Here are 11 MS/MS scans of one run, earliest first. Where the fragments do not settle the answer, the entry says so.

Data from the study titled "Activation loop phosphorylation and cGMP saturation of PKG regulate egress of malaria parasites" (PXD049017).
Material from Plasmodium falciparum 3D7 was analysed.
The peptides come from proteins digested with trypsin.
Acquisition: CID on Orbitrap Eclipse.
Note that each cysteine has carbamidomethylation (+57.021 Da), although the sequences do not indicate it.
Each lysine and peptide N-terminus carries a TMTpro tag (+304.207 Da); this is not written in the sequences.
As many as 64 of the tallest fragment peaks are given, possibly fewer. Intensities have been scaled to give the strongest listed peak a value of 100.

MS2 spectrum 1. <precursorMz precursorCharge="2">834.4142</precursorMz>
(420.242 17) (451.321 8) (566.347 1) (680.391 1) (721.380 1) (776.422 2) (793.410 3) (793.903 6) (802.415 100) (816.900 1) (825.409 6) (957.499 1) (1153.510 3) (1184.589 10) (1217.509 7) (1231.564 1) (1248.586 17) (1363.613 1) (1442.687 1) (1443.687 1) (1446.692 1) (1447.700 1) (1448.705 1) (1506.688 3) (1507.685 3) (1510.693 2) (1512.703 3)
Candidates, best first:
- N(+0.98)GSM(+15.99)YNNDK, 0.99
Chemical formula: C57[13C]14H112N14[15N]4O25S | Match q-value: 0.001 | Protein: Merozoite surface protein 6 (PF3D7_1035500, Q8IJ54) | Observed mass: 1666.814 Da | Stretches of unproven order: G2-M4, Y5-N6
Fragment assignments: b1 420.242, y1 451.321, y2 566.347, y3 680.391, y4-H2O 776.422, precursor-CH4SO++ 802.415, precursor-H2O++ 825.409, y5 957.499, b8-CH4SO 1153.510, y8-CH4SO 1184.589, b8 1217.509, y8-NH3 1231.564, y8 1248.586

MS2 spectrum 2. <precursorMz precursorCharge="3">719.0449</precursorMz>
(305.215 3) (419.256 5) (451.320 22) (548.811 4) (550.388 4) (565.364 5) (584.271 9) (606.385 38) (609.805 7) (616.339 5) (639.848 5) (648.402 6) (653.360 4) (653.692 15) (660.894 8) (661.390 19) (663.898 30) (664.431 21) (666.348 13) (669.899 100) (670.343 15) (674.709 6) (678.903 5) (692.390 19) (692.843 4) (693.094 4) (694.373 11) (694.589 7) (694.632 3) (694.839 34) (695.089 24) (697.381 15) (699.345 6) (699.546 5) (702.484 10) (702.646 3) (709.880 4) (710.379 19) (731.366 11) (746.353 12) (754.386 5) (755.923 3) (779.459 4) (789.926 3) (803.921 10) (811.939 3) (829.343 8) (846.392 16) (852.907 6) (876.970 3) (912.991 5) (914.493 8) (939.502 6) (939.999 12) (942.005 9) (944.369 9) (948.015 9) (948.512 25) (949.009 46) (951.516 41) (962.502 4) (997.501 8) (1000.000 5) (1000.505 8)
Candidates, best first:
- NQS(+79.97)DDKN(+0.98)NVK, 0.90
Chemical formula: C69[13C]21H151N18[15N]6O33P | Protein: Transcription elongation factor SPT6, putative (PF3D7_1406200, Q8IM32) | Observed mass: 2154.113 Da | Stretches of unproven order: Q2-D4
Fragment assignments: tag ion 305.215, b1 419.256, y1 451.320, y2 550.388, y5++ 606.385, b3-H3PO4 616.339, b6-H3PO4++ 639.848, y6++ 663.898, y3 664.431, b4-H3PO4 731.366, b7++ 746.353, b8-H3PO4++ 754.386, y8-H3PO4++ 755.923, y4 779.459, b9-H3PO4++ 803.921, b4 829.343, b5-H3PO4 846.392, b9++ 852.907, b5 944.369

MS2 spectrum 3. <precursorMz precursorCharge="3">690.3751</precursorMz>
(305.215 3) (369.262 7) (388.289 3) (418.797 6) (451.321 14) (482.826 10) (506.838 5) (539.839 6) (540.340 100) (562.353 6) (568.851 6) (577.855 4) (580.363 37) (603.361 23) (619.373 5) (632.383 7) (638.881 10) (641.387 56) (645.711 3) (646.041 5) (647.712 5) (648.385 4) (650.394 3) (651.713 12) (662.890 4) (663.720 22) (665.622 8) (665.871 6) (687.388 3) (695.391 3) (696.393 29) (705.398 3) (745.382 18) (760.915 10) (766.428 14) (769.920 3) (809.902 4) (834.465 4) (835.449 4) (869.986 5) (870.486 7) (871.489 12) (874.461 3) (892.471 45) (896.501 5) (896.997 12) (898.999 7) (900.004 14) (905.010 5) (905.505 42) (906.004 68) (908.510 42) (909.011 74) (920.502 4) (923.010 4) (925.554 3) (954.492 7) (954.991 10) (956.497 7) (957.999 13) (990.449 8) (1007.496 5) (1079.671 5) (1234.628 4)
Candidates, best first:
- KVQDGS(+79.97)ADEK, 0.99
Chemical formula: C67[13C]21H149N16[15N]6O31P | Protein: Uncharacterized protein (PF3D7_1026000, Q8IJE1) | Observed mass: 2068.103 Da | Stretches of unproven order: none
Fragment assignments: tag ion 305.215, b1++ 369.262, b2++ 418.797, y1 451.321, b3++ 482.826, b4++ 540.340, y2-H2O 562.353, b5++ 568.851, y2 580.363, b6-H3PO4++ 603.361, b7-H3PO4++ 638.881, y3 695.391, b8-H3PO4++ 696.393, b8++ 745.382, b9-H3PO4++ 760.915, y4 766.428, b9++ 809.902, y5-H3PO4 835.449, y6-H3PO4 892.471, y6 990.449, y7-H3PO4 1007.496, b4 1079.671, y9-H3PO4 1234.628

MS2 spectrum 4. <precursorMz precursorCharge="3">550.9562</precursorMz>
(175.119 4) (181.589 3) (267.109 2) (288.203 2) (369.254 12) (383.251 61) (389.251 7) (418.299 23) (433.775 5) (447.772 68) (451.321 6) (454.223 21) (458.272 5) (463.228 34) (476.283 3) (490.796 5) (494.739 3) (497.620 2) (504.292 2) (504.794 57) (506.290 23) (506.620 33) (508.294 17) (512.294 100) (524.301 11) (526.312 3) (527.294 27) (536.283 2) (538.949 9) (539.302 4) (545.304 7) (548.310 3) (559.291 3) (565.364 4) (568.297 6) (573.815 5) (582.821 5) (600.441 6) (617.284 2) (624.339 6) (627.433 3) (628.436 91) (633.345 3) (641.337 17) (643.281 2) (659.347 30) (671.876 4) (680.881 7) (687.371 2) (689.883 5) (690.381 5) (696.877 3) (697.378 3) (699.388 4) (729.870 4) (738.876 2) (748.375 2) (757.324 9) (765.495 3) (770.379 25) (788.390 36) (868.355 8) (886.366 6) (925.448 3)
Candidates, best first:
- LPLHENS(+79.97)STIR, 0.65
- LPLHENSS(+79.97)TIR, 0.35
Positional isomers that this scan does not fully resolve.
Protein: H(+)-exporting diphosphatase (PF3D7_1235200, Q8I570) | Observed mass: 1649.847 Da
Fragment assignments, assuming the first: y1 175.119, int HE 267.109, y2 288.203, b4++ 383.251, y3 389.251, b1 418.299, b5++ 447.772, y4-H2O 458.272, y8-H3PO4++ 463.228, y4 476.283, b6++ 504.794, b7-H3PO4++ 539.302, y5-H3PO4 545.304, y10-H3PO4++ 568.297, b8-H3PO4++ 582.821, a3 600.441, y10++ 617.284, b3 628.436, b9-H3PO4++ 633.345, y5 643.281, y6-H3PO4 659.347, b10-H3PO4++ 689.883, b10-H3PO4++ 13C 690.381, b10-H2O++ 729.870, b10++ 738.876, y6 757.324, b4 765.495, y7-H3PO4 788.390, y7-H2O 868.355, y7 886.366, y8-H3PO4 925.448

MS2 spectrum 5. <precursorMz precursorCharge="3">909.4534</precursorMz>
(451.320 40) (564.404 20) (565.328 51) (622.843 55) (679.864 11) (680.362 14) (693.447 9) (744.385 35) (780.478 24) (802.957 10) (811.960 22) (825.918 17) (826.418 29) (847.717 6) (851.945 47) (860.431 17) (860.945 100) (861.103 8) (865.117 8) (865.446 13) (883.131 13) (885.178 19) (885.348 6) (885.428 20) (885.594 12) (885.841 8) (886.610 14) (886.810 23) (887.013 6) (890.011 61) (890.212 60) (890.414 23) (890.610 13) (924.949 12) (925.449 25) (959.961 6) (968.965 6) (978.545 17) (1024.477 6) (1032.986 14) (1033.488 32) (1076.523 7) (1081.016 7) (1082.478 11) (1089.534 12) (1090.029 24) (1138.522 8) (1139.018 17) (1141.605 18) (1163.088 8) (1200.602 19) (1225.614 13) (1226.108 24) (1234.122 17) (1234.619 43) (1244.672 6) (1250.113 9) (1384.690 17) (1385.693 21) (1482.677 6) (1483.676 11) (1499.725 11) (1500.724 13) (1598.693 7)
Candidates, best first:
- NKYDN(+0.98)NEYS(+79.97)ESEIK, 0.90
Chemical formula: C97[13C]21H184N21[15N]6O43P | Protein: Protein DOP1 homolog PFC0245c (PFC0245c, O97239) | Observed mass: 2725.338 Da | Stretches of unproven order: N1-D4, S9-E10
Fragment assignments: y1 451.320, y2 564.404, b4++ 565.328, b5++ 622.843, b6++ 679.864, b6++ 13C 680.362, y3 693.447, b7++ 744.385, y4 780.478, b8++ 825.918, b8++ 13C 826.418, b9-H3PO4++ 860.431, b10-H3PO4++ 924.949, b10-H3PO4++ 13C 925.449, y6-H3PO4 978.545, b12-H3PO4++ 1032.986, b12-H3PO4++ 13C 1033.488, y6 1076.523, b13-H3PO4++ 1089.534, b13-H3PO4++ 13C 1090.029, b13++ 1138.522, b13++ 13C 1139.018, y7-H3PO4 1141.605, b5 1244.672, y9-H3PO4 1384.690, y9-H3PO4 13C 1385.693, y9 1482.677, y9 13C 1483.676, y10-H3PO4 1499.725, y10-H3PO4 13C 1500.724

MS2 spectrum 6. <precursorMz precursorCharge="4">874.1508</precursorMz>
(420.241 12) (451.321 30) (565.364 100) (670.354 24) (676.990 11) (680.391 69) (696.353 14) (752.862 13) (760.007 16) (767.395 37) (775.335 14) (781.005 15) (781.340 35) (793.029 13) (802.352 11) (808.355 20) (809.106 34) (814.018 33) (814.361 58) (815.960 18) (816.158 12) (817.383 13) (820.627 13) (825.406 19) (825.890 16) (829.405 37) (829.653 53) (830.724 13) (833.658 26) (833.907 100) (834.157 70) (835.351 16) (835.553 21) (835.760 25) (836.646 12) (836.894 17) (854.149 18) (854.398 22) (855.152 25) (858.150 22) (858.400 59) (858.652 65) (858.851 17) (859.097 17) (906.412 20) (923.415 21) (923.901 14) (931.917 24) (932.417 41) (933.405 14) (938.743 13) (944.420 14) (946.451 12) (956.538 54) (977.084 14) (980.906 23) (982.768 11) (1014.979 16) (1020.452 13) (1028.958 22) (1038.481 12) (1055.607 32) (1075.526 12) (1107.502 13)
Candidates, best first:
- DFENNNS(+79.97)FLHENN(+0.98)GHHM(+15.99)VLYDNK, 0.85
- DFENNNS(+79.97)FLHEN(+0.98)NGHHM(+15.99)VLYDNK, 0.05
Chemical formula: C136[13C]14H220N37[15N]4O51PS | Protein: Nucleus export protein BRR6, putative (PF3D7_1223200, Q8I5I4) | Observed mass: 3492.574 Da | Stretches of unproven order: F2-E3, S7-L9, E11-N13, G14-H15, H16-M17, L19-Y20
Fragment assignments, assuming the first: b1 420.241, y1 451.321, y2 565.364, y8++ 670.354, y14+++ 676.990, y3 680.391, b3 696.353, b10-H3PO4++ 752.862, y10++ 767.395, b11-H3PO4++ 817.383, precursor-CH4SO++++ 858.150, precursor-CH4SO++++ 13C 858.400, precursor-CH4SO++++ 13C2 858.652, b13-H3PO4++ 931.917, b13-H3PO4++ 13C 932.417, b20+++ 938.743, y13++ 946.451, y5 956.538, b21+++ 977.084, b13++ 980.906, y14++ 1014.979, b15-H3PO4++ 1028.958, b6 1038.481, y6 1055.607, b7-H3PO4 1107.502

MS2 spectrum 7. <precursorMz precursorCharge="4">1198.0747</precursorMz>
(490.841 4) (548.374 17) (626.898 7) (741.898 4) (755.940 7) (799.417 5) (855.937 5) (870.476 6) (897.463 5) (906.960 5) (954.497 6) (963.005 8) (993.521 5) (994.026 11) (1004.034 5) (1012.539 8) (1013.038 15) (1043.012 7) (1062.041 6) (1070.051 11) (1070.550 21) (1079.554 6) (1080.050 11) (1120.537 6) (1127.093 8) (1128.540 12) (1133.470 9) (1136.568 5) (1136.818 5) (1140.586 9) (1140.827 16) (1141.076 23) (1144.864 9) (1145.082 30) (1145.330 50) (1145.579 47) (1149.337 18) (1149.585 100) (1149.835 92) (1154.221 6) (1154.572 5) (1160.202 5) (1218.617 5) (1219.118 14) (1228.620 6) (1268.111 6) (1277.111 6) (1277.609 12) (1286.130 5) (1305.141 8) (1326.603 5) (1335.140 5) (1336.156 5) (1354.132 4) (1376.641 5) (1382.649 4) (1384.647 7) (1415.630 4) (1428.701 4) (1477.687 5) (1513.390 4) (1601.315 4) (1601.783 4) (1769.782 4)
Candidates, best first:
- KNSSNNNNNNTIVDIS(+79.97)DGDYT(+79.97)NDEEGTNKPK selected as M+1, 0.40
- KNSS(+79.97)NNNNNNTIVDISDGDYT(+79.97)NDEEGTNKPK selected as M+1, 0.15
- KNS(+79.97)SNNNNNNTIVDISDGDYT(+79.97)NDEEGTNKPK selected as M+1, 0.15
- KNSSNNNNNNT(+79.97)IVDISDGDYT(+79.97)NDEEGTNKPK selected as M+1, 0.10
- something unlisted, 0.20
Positional isomers that this scan does not fully resolve.
Observed mass: 4788.270 Da (M+1 peak)
Fragment assignments, assuming the first: y3++ 490.841, y2 548.374, y6++ 626.898, y8++ 755.940, y10++ 870.476, b11-NH3++ 897.463, y12-H3PO4++ 993.521, y12-H3PO4++ 13C 994.026, y14-H3PO4++ 1079.554, y14-H3PO4++ 13C 1080.050, y14++ 1128.540, y17-H3PO4++ 1277.111, y17-H3PO4++ 13C 1277.609

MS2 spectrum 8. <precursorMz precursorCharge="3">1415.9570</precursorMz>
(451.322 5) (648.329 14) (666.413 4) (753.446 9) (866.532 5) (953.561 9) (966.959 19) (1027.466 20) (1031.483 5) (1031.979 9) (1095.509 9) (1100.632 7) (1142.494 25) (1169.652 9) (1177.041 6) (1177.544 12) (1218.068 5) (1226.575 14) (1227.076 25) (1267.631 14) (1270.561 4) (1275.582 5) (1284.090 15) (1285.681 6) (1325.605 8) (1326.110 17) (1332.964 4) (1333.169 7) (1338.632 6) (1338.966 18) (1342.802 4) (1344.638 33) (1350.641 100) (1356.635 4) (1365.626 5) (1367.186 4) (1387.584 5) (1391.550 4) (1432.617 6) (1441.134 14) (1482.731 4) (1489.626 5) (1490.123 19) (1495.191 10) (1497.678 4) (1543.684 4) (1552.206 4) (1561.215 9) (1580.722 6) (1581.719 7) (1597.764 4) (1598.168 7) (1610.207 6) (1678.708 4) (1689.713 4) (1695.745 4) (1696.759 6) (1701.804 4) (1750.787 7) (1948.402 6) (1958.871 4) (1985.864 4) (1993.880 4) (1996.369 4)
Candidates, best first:
- NNDTYDDQDKDEQYVDT(+79.97)DDS(+79.97)FSLSNTK selected as M+1, 0.98
Chemical formula: C154[13C]21H267N37[15N]6O74P2 | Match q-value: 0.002 | Protein: Ubiquitin carboxyl-terminal hydrolase 1, putative (PF3D7_0104300, Q8I296) | Observed mass: 4244.849 Da (M+1 peak) | Stretches of unproven order: N1-D3, T4-D6, D9-D11, N25-T26
Fragment assignments: y1 451.322, b3 648.329, y3 666.413, y4 753.446, y5 866.532, y6 953.561, b11++ 966.959, b6 1027.466, b12++ 1031.483, b12++ 13C 1031.979, b13++ 1095.509, y7 1100.632, b7 1142.494, y8-H3PO4 1169.652, b14++ 1177.041, b14++ 13C 1177.544, b15-NH3++ 1218.068, b15++ 1226.575, b15++ 13C 1227.076, y8 1267.631, b8 1270.561, b16-NH3++ 1275.582, b16++ 1284.090, b17-H3PO4++ 1325.605, b17-H3PO4++ 13C 1326.110, y9-NH3 1365.626, b19++ 1489.626, b19++ 13C 1490.123, y10 1497.678, y20-NH3++ 1543.684, y20++ 1552.206, y11-H3PO4 1580.722, y11-H3PO4 13C 1581.719, y11 1678.708, y12-H3PO4 1695.745, y12-H3PO4 13C 1696.759

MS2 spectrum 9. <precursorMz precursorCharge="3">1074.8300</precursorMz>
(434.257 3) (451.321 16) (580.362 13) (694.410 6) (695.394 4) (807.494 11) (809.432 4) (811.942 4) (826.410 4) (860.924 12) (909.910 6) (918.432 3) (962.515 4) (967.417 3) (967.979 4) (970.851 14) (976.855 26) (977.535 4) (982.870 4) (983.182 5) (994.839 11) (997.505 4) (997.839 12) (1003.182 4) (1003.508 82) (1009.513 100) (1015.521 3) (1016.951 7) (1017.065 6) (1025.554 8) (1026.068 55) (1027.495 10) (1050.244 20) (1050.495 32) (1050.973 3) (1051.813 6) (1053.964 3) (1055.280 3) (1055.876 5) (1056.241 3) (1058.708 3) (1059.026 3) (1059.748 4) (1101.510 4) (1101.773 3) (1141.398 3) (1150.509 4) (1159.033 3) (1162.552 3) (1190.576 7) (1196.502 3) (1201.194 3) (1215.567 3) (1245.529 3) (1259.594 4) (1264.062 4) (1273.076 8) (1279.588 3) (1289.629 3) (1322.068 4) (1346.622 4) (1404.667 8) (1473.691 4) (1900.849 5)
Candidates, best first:
- EFIITS(+79.97)DVDS(+79.97)NEKS(+79.97)NDEK, 0.55
- EFIIT(+79.97)SDVDS(+79.97)NEKS(+79.97)NDEK, 0.40
Positional isomers that this scan does not fully resolve.
Protein: Uncharacterized protein (PF3D7_1014900, Q8IJP6) | Observed mass: 3221.468 Da
Fragment assignments, assuming the first: b1 434.257, y1 451.321, y2 580.362, b3 694.410, y3 695.394, b4 807.494, y4 809.432, y8++ 826.410, y9-H3PO4++ 860.924, y9++ 909.910, y10-H3PO4++ 918.432, y10++ 967.417, y11-H3PO4++ 967.979, y11++ 1016.951, b7 1190.576, b15-H3PO4++ 1215.567, b16-H3PO4++ 1273.076, b8 1289.629, b16++ 1322.068, b9 1404.667, b10-H3PO4 1473.691

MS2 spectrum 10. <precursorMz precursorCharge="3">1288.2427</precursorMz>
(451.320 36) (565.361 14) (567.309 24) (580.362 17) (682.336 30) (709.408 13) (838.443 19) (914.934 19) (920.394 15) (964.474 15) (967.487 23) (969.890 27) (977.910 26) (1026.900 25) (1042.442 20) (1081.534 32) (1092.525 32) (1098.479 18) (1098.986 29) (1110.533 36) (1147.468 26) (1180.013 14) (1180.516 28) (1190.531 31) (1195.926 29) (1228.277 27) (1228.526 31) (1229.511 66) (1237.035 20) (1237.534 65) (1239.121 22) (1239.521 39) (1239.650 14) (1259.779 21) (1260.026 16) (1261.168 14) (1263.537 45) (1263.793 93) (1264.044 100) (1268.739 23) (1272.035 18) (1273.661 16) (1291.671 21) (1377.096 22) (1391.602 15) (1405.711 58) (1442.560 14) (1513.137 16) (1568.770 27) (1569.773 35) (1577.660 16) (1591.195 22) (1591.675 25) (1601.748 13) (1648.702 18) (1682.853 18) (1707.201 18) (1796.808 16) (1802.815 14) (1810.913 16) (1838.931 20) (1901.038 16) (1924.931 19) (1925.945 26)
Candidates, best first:
- FDDNNTVHMNS(+79.97)YDDQLYNPLNEEEEK selected as M+1, 0.90
- FDDNNT(+79.97)VHMNSYDDQLYNPLNEEEEK selected as M+1, 0.05
Positional isomers that this scan does not fully resolve.
Chemical formula: C150[13C]14H244N37[15N]4O62PS | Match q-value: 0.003 | Protein: AP2 domain transcription factor, putative (PF3D7_0802100, Q8IAM1) | Observed mass: 3861.706 Da (M+1 peak) | Stretches of unproven order: F1-D2, N4-V7, H8-D13, Q15-L16, P19-L20
Fragment assignments, assuming the first: y1 451.320, b2 567.309, y2 580.362, b3 682.336, y3 709.408, y4 838.443, b13-H3PO4++ 920.394, y5 967.487, b14-H3PO4++ 977.910, b14++ 1026.900, y6 1081.534, b7-H2O 1092.525, b16-H3PO4++ 1098.479, b16-H3PO4++ 13C 1098.986, b7 1110.533, b16++ 1147.468, b17-H3PO4++ 1180.013, b17-H3PO4++ 13C 1180.516, b18-H3PO4++ 1237.035, b18-H3PO4++ 13C 1237.534, y8-H2O 1273.661, y8 1291.671, y9 1405.711, y10 1568.770, y10 13C 1569.773, y13 1924.931, y13 13C 1925.945

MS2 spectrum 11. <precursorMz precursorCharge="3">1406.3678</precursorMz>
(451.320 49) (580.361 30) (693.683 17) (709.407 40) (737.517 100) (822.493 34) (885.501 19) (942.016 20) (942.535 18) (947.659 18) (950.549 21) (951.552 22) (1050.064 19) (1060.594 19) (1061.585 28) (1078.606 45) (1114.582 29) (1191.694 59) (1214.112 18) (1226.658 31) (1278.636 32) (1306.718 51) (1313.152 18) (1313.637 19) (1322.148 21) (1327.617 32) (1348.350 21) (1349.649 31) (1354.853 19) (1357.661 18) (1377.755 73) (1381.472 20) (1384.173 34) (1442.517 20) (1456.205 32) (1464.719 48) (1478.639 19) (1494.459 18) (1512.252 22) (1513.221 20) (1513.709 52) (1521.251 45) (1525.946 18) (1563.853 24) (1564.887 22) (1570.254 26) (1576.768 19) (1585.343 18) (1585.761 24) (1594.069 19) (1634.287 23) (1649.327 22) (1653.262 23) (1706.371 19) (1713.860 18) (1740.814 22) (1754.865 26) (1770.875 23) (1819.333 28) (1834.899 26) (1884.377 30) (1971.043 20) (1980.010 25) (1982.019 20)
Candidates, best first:
- KPLSIEESFEN(+0.98)SEES(+79.97)EESVADIQQLEEK, 0.85
- something unlisted, 0.15
Chemical formula: C160[13C]21H290N35[15N]6O70P | Protein: Calmodulin (PF3D7_1246400, Q8I4W8) | Observed mass: 4216.082 Da | Stretches of unproven order: P2-L3, S4-N11, E13-E17, S18-V19
Fragment assignments: y1 451.320, y2 580.361, y3 709.407, b1 737.517, y4 822.493, b11++ 942.535, b3 947.659, y5 950.549, y5 13C 951.552, y6-H2O 1060.594, y6-NH3 1061.585, y6 1078.606, y7 1191.694, b16-H3PO4++ 1214.112, b17-H3PO4++ 1278.636, y8 1306.718, b18-H3PO4++ 1322.148, b17++ 1327.617, y9 1377.755, b20++ 1456.205, b21-H3PO4++ 1464.719, b21++ 1513.709, b22-H3PO4++ 1521.251, y11 1563.853, b22++ 1570.254, b23++ 1634.287, b24-H3PO4++ 1649.327, y27++ 1740.814, b25++ 1754.865, b26++ 1819.333, b27-H3PO4++ 1834.899, b12 1971.043